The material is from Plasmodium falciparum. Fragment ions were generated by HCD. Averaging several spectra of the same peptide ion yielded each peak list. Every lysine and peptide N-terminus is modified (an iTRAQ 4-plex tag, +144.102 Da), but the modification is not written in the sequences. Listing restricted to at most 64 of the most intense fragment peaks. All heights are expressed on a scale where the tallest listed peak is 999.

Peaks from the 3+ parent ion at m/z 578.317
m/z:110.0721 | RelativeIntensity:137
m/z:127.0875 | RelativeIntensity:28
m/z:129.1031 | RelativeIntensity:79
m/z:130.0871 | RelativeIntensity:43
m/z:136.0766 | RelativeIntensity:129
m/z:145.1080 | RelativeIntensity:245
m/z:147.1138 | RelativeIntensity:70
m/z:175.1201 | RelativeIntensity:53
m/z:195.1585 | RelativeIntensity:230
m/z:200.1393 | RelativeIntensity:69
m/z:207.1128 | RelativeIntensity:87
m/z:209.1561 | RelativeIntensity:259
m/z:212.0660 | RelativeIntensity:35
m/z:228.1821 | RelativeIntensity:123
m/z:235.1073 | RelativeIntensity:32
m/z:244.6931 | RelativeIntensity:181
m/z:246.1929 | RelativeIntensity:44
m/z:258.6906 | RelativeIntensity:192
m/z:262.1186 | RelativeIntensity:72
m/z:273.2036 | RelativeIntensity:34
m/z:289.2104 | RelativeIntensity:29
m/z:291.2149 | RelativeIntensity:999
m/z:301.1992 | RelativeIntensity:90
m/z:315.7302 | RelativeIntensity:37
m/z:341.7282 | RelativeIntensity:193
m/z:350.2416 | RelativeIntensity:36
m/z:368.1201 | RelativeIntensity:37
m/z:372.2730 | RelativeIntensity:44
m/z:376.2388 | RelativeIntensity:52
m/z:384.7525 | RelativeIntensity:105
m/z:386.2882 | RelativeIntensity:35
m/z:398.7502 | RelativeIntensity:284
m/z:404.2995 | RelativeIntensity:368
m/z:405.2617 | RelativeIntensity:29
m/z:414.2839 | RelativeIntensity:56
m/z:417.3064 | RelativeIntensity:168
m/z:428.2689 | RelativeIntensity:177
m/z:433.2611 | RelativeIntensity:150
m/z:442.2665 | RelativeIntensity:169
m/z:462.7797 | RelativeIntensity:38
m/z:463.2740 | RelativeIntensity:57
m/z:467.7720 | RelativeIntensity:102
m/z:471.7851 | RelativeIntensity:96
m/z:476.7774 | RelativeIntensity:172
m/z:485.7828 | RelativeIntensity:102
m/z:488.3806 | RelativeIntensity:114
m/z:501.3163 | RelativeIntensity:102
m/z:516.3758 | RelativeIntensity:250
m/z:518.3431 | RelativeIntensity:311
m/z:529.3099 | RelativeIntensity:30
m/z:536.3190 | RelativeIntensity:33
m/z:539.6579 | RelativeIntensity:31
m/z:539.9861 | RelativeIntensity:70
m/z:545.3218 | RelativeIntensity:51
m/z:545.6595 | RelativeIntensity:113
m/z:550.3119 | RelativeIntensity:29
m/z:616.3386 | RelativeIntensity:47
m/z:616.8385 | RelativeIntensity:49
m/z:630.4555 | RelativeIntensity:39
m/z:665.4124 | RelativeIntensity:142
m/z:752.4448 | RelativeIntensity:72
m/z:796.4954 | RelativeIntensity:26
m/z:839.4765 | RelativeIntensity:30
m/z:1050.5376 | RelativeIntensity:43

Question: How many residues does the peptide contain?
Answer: Peptide length = 11 residues.

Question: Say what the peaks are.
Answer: 291.21 y1, 404.30 y2, 518.34 y3, 665.41 y4, 752.44 y5, 839.48 y6, 417.31 b1, 209.16 b1++, 516.38 b2, 258.69 b2++, 273.20 y1-H2O, 386.29 y2-H2O, 501.32 y3-NH3, 341.73 b4-H3PO4++, 796.50 b5-H3PO4, 398.75 b5-H3PO4++, 442.27 b6-H3PO4++, 485.78 b7-H3PO4++, 616.34 b9-H3PO4++, 488.38 a2, 545.66 parent-H3PO4+++, 207.11 int. SF-CO, 235.11 int. SF, 262.12 int. FN, 145.11 whole tag, 616.84 b9-H3PO4++ iso1

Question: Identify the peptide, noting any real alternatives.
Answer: KVPS[Phospho]NSSFNIK
Confidence in the match: 99%

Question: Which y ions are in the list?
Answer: y1, y2, y3, y4, y5 and y6.

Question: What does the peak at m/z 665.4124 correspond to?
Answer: The ion y4 accounts for m/z 665.4124: the last 4 residues (FNIK), charge 1+.

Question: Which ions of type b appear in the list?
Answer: b1 and b2.